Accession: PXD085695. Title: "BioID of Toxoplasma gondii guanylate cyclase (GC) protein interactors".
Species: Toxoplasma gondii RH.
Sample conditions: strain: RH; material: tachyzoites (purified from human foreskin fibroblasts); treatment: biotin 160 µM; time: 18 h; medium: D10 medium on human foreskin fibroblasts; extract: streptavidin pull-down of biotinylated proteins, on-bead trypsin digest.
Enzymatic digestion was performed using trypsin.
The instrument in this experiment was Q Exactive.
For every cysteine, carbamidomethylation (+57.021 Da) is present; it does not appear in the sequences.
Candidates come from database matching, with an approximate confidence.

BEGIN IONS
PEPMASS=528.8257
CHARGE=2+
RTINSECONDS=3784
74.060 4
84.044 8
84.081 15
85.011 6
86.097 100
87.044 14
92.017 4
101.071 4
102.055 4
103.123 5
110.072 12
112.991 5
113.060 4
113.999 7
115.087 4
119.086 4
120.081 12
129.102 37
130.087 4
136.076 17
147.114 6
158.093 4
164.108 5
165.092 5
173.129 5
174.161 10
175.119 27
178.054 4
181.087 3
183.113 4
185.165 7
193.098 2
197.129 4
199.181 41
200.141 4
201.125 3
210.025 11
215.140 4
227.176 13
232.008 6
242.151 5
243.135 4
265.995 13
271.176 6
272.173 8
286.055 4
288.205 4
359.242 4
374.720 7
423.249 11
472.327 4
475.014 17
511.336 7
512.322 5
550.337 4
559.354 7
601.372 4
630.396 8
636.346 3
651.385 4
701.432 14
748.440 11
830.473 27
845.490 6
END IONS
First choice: LIEAASIALR
Confidence: confident
Alternatives: n/a
Modified residues: none; Molecular formula: C47H85N13O14; Share of listed intensity explained: 47%; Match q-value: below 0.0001
Annotated peaks: 84.044 (immonium E-H2O) | 86.097 (immonium L/I) | 102.055 (immonium E) | 158.093 (y1-NH3) | 173.129 (int. SI-CO) | 175.119 (y1) | 183.113 (int. SI-H2O) | 199.181 (a2) | 201.125 (int. SI) | 215.140 (int. IE-CO) | 227.176 (b2) | 243.135 (int. IE) | 271.176 (y2-NH3) | 288.205 (y2) | 359.242 (y3) | 472.327 (y4) | 559.354 (y5) | 630.396 (y6) | 701.432 (y7) | 830.473 (y8)